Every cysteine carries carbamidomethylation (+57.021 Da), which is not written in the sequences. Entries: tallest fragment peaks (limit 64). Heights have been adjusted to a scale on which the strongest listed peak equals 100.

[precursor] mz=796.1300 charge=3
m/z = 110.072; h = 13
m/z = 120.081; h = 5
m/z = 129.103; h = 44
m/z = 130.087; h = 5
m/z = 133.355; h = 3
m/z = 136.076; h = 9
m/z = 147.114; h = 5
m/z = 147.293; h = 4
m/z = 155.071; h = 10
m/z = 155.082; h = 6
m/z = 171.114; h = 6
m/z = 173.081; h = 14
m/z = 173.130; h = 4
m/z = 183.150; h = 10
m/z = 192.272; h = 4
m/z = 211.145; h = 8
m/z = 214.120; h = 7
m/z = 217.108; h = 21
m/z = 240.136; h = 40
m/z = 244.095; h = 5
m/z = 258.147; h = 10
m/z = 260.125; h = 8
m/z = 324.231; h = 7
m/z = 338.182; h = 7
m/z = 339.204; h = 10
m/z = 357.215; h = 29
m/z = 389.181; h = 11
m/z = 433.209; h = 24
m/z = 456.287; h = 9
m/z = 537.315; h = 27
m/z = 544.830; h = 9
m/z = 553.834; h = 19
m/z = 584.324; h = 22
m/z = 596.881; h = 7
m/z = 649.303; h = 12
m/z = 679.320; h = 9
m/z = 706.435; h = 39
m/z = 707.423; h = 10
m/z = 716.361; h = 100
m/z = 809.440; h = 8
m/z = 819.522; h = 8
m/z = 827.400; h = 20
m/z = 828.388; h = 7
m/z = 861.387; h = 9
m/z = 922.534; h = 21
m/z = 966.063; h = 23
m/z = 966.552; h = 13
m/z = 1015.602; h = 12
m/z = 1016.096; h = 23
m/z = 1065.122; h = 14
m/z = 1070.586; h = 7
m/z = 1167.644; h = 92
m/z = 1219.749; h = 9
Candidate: EKVVSLLLSHLPLLQPGNTEAK (confidence 90%)
Monoisotopic mass: 2385.3631 Da | Error: +2.1 ppm | Bonds covered: 10 of 21 | Protein match: Protein Smaug homolog 2 (SAMD4B, Q5PRF9) | Residues: 77-98 | Protein's organism: Homo sapiens | Measured neutral mass: 2385.368 Da
What each peak is:
- 110.072: Imm-H
- 129.103: y1-18
- 130.087: y1-17
- 147.114: y1
- 155.082: int(PG)
- 183.150: int(LP-28)
- 211.145: int(LP)
- 240.136: b2-18
- 258.147: b2
- 324.231: int(LPL)
- 338.182: int(LSH)
- 339.204: b3-18
- 357.215: b3
- 456.287: b4
- 544.830: b10-18^2
- 553.834: b10^2
- 584.324: y11^2
- 706.435: b13-18^2
- 716.361: y7
- 809.440: y15^2
- 827.400: y8-17
- 922.534: y17^2
- 966.063: y18^2
- 1015.602: y19^2
- 1016.096: y19^2 M+1
- 1065.122: y20^2
- 1070.586: y10
- 1167.644: y11
- 1219.749: b11

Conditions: Taxonomy: Homo sapiens. The protein sample was treated with trypsin for digestion. The peptide ions were fragmented by HCD.